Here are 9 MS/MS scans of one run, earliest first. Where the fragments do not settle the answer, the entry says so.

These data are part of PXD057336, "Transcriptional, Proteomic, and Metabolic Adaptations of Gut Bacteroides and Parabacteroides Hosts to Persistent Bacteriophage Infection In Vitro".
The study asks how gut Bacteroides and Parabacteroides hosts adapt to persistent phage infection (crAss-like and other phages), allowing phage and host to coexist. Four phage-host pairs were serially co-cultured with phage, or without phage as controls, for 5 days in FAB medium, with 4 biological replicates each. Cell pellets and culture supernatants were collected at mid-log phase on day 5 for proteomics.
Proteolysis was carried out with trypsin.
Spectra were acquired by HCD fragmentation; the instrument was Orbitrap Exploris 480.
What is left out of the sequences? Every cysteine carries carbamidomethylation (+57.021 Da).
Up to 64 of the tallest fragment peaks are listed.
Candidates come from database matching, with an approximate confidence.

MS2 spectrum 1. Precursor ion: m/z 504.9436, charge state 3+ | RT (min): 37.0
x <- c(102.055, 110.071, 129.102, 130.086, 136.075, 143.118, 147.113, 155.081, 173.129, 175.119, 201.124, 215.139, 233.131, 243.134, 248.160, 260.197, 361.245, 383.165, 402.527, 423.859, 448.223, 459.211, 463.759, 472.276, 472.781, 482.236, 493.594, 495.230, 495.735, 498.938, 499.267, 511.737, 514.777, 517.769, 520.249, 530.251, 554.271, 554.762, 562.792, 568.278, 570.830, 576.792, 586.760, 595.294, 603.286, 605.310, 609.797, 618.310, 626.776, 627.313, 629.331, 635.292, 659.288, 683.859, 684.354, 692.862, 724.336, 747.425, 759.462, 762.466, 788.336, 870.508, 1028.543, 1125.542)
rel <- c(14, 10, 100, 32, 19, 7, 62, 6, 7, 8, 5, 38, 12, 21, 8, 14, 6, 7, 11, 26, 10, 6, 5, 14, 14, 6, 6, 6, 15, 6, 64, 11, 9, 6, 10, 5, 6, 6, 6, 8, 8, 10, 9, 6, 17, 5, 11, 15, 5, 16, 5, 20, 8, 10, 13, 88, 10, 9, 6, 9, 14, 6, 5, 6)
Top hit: KDENRPNGQLTLK, 99%
Error: +2.2 ppm
Explained intensity: 56%
Bonds covered: 7 of 12
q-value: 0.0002
Residues the ladder does not order: D2-E3, N4-R5, P6-Q9
Ions assigned: E immonium 102.055 | y1-H2O 129.102 | y1-NH3 130.086 | y1 147.113 | int LT 215.139 | y2 260.197 | y3 361.245 | precursor-H2O(3+) 498.938 | precursor-NH3(3+) 499.267 | b9-NH3(2+) 511.737 | b9(2+) 520.249 | b10-NH3(2+) 568.278 | y10(2+) 570.830 | b10(2+) 576.792 | b11-H2O(2+) 618.310 | b11(2+) 627.313 | b12(2+) 683.859 | y12-NH3(2+) 684.354 | y12(2+) 692.862 | y8 870.508
Another precursor seems to contribute: IEPGNNVEEAHM(ox)R, 3+, precursor 504.57. Ions: y1 175.119 | b2 243.134 | y3 459.211 | y4 530.251 | y5 659.288 | y6 788.336

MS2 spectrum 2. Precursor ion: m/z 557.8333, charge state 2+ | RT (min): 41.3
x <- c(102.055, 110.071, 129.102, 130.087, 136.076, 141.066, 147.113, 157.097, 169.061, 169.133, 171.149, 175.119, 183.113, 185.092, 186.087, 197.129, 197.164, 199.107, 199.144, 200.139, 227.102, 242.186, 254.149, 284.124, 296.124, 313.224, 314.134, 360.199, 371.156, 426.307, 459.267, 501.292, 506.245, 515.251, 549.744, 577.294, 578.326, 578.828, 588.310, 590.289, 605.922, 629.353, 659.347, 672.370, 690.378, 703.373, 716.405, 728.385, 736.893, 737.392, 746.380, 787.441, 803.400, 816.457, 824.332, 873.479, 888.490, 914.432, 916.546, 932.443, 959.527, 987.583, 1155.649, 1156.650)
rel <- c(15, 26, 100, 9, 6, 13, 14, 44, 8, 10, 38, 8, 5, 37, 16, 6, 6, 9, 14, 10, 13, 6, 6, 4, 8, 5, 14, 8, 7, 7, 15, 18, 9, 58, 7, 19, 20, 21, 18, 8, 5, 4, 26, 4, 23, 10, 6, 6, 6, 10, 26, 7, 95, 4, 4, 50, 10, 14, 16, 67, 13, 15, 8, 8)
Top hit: IKGLIEQTGR, 90%
Error: +1.3 ppm
Explained intensity: 11%
Bonds covered: 6 of 9
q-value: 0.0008
Residues the ladder does not order: E6-G9
Ions assigned: E immonium 102.055 | y1 175.119 | b2 242.186 | y9(2+) 501.292 | y5 590.289 | y6 703.373 | y7 816.457 | y8 873.479
Another precursor seems to contribute: VVESTPVATAGVRQEK, 3+, precursor 557.64. Ions: y1 147.113 | b2 199.144 | y6 716.405 | y7 787.441 | y8 888.490 | y9 959.527 | y11 1155.649

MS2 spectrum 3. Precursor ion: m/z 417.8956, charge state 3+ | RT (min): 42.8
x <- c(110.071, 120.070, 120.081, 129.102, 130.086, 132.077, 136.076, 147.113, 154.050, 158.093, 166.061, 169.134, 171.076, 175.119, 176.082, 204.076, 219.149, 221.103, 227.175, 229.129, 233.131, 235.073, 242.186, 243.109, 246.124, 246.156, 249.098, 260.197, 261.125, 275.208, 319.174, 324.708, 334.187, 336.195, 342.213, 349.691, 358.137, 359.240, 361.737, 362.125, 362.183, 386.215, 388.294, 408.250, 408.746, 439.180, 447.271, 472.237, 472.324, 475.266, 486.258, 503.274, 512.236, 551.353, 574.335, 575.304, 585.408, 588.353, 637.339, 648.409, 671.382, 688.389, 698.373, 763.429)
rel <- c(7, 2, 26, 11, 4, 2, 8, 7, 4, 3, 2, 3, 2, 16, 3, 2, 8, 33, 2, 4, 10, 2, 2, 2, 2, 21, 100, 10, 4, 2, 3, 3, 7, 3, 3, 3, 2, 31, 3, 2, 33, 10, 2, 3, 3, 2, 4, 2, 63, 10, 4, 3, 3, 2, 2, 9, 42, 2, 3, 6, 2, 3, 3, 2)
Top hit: FVNQDPYLKK, 90%
Error: -0.8 ppm
Explained intensity: 15%
Bonds covered: 7 of 9
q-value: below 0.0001
Residues the ladder does not order: F1-V2, N3-Q4
Ions assigned: F immonium 120.081 | y1-H2O 129.102 | y1-NH3 130.086 | Y immonium 136.076 | y1 147.113 | a2 219.149 | b2-H2O 229.129 | y2 275.208 | y5(2+) 324.708 | y3 388.294 | y8(2+) 503.274 | y4 551.353 | y5 648.409 | y6 763.429

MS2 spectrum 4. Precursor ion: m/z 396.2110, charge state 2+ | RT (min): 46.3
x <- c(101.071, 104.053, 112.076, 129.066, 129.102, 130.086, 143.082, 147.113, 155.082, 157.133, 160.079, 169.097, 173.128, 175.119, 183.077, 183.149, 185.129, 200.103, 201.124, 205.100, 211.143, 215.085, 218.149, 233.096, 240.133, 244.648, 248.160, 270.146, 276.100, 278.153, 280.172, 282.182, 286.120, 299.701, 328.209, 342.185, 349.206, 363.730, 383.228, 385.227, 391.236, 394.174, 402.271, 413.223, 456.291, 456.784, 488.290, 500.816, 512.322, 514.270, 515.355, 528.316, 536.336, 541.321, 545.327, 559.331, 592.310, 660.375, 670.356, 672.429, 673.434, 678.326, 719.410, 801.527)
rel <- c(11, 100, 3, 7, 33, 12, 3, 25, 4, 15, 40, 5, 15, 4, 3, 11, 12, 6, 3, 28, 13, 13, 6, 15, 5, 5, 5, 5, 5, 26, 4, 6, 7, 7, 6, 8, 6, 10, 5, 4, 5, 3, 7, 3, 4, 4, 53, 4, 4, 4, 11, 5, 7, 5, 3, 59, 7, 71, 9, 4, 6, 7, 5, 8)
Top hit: MTAPIMK, 99%
Error: -0.8 ppm
Explained intensity: 64%
Bonds covered: 6 of 6
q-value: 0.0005
Residues the ladder does not order: none
Ions assigned: M immonium 104.053 | y1-H2O 129.102 | y1-NH3 130.086 | y1 147.113 | int AP 169.097 | int PI-CO 183.149 | a2 205.100 | int PI 211.143 | b2-H2O 215.085 | b2 233.096 | y4(2+) 244.648 | int TAP 270.146 | y2 278.153 | int API 282.182 | b3-H2O 286.120 | int PIM 342.185 | int TAPI 383.228 | y3 391.236 | int APIM 413.223 | y4 488.290 | b5 514.270 | y5 559.331 | y6 660.375
Another precursor seems to contribute: AGM(ox)IALAK, 2+, precursor 395.73. Ions: b2 129.066 | y2 218.149 | b3 276.100 | y4 402.271 | y5 515.355 | y7 719.410

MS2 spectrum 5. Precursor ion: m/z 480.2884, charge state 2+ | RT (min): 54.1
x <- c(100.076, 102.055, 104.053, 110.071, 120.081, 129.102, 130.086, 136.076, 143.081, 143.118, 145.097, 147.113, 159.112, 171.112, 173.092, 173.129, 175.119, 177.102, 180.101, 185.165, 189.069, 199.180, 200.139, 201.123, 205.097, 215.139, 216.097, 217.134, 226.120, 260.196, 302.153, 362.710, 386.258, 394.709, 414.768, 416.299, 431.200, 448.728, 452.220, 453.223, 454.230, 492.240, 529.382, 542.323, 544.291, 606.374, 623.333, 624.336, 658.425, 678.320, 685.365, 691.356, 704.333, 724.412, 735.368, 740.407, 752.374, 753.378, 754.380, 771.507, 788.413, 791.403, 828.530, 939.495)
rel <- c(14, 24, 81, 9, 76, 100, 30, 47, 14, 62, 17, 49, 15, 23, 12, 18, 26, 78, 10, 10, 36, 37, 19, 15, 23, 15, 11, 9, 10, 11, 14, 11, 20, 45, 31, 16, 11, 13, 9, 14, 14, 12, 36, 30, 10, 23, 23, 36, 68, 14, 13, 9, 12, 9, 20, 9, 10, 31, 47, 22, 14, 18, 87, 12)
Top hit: MGLEILRK, 99%
Error: -1.2 ppm
Explained intensity: 38%
Bonds covered: 6 of 7
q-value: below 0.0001
Residues the ladder does not order: L6-R7
Ions assigned: E immonium 102.055 | M immonium 104.053 | y1-H2O 129.102 | y1-NH3 130.086 | y1 147.113 | b2 189.069 | b3 302.153 | y6(2+) 386.258 | y7(2+) 414.768 | y3 416.299 | b4 431.200 | y4 529.382 | y5 658.425 | y6 771.507 | y7 828.530

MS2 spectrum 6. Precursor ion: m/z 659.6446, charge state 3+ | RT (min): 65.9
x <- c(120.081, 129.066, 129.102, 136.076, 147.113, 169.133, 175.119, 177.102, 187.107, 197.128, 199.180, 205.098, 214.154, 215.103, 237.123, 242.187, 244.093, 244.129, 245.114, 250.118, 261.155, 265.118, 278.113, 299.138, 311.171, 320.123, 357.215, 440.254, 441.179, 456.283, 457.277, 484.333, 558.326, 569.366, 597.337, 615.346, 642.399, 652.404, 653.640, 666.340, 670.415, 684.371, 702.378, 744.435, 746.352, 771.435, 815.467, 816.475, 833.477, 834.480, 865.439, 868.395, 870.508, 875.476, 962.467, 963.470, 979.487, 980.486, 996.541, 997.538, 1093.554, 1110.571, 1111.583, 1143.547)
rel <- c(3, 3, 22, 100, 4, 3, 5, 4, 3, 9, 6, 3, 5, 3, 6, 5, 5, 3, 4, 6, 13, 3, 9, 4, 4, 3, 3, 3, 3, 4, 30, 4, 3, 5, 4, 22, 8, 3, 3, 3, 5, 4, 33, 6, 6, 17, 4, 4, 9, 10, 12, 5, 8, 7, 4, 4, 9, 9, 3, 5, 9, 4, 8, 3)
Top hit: QIDECDNNLMQELAKR, 90%
Error: +1.4 ppm
Explained intensity: 8%
Bonds covered: 6 of 15
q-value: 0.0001
Residues the ladder does not order: Q1-I2, D3-E4, D6-L9, Q11-K15
Ions assigned: y1 175.119 | a2 214.154 | precursor-H2O(3+) 653.640 | y11(2+) 666.340 | y6 744.435 | y12(2+) 746.352 | y14(2+) 868.395 | y7 875.476
Another precursor seems to contribute: LKDVLTYYNYSGTPVNK, 3+, precursor 659.01. Ions: y1 147.113 | b2 242.187 | y2 261.155 | b3 357.215 | b4 456.283 | y4 457.277 | y5 558.326 | b5 569.366 | y6 615.346 | b6 670.415 | y7 702.378 | b7 833.477 | y8 865.439 | y9 979.487 | b8 996.541

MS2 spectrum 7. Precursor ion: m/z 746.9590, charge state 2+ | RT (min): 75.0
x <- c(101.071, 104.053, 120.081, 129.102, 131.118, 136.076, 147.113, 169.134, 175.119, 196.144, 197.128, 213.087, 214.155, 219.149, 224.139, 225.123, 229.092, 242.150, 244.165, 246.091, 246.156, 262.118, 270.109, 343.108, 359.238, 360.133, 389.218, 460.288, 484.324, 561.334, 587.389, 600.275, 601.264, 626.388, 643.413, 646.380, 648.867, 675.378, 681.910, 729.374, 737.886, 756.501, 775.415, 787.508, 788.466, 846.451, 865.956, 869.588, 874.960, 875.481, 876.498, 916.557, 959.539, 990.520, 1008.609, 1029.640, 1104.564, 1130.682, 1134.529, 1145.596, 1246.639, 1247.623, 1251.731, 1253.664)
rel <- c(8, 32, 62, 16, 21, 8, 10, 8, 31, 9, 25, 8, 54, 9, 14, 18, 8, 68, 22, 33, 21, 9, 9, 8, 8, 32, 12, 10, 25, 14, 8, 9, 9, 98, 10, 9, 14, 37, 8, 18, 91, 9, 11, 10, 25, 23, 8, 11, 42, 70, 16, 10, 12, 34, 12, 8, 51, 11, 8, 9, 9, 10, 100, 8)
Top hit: IQPGDILIGKITPK, 90%
Error: +0.7 ppm
Explained intensity: 25%
Bonds covered: 6 of 13
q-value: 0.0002
Residues the ladder does not order: I1-Q2, P3-I6, G9-T12
Ions assigned: Q immonium 101.071 | y1-H2O 129.102 | y1 147.113 | a2 214.155 | b2-H2O 224.139 | b2-NH3 225.123 | b2 242.150 | y2 244.165 | int PGD 270.109 | y12(2+) 626.388 | y6 643.413 | y13-NH3(2+) 681.910 | y7 756.501 | y8 869.588
Another precursor seems to contribute: QLFNDSLNTTLAR, 2+, precursor 746.89. Ions: y1 175.119 | y2 246.156 | y3 359.238 | b3 389.218 | y4 460.288 | y5 561.334 | y6 675.378 | y7 788.466 | y9 990.520 | y10 1104.564 | b11 1247.623

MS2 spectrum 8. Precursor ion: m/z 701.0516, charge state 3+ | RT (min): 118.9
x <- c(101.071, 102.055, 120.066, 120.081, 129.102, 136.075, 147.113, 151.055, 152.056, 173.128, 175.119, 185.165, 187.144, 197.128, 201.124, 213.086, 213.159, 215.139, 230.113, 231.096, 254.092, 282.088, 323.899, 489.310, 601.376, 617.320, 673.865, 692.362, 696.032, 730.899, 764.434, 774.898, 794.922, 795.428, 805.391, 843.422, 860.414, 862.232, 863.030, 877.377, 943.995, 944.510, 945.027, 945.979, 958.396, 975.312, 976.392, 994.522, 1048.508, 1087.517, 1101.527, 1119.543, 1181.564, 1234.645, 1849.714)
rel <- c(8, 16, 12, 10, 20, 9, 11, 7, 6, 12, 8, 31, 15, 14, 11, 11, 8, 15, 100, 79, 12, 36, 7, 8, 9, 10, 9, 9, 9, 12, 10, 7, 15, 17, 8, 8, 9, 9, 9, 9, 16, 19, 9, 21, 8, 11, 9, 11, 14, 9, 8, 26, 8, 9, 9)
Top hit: LTANIEIIGKSDDEISALAK, 90%
Error: +0.7 ppm
Explained intensity: 25%
Bonds covered: 8 of 19
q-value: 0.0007
Residues the ladder does not order: A3-I5, E6-I7, G9-K10, S11-I15, S16-A19
Ions assigned: E immonium 102.055 | y1-H2O 129.102 | y1 147.113 | a2 187.144 | b2-H2O 197.128 | y2-NH3 201.124 | b2 215.139 | y5 489.310 | y12(2+) 617.320 | y13(2+) 673.865 | y15(2+) 794.922 | y15(2+) 13C 795.428 | y18(2+) 943.995 | y19(2+) 994.522 | y10 1048.508

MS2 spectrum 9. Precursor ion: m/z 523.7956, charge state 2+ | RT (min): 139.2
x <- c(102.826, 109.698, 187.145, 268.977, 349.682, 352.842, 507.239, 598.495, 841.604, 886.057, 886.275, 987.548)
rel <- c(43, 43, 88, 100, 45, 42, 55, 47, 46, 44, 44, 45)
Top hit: IQGKITDSGK, 60%
Ions assigned: y5 507.239